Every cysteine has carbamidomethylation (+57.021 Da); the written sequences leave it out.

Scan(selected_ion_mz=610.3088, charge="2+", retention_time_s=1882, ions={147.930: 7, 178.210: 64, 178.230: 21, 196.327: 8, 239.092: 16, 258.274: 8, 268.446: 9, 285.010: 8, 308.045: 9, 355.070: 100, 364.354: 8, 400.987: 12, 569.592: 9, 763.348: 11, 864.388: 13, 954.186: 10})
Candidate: K(gg)LTAQEACGK (prob. 60%)
Precursor neutral mass: 1218.603 Da
Fragment ions:
  864.388 y8
  763.348 y7

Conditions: Sample: Homo sapiens. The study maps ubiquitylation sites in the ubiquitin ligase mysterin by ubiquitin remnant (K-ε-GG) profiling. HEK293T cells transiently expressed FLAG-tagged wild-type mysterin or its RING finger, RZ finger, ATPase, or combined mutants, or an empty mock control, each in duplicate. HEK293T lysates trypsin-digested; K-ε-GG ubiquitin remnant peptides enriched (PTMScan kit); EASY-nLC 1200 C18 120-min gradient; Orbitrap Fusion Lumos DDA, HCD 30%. Experimental condition: strain: HEK293T; material: cells; genotype: mysterin RING finger mutant (H4014N) overexpression; extract: K-ε-GG ubiquitin remnant peptide enrichment. enzyme=trypsin. For these measurements the instrument was Orbitrap Fusion Lumos and fragmentation was done by HCD.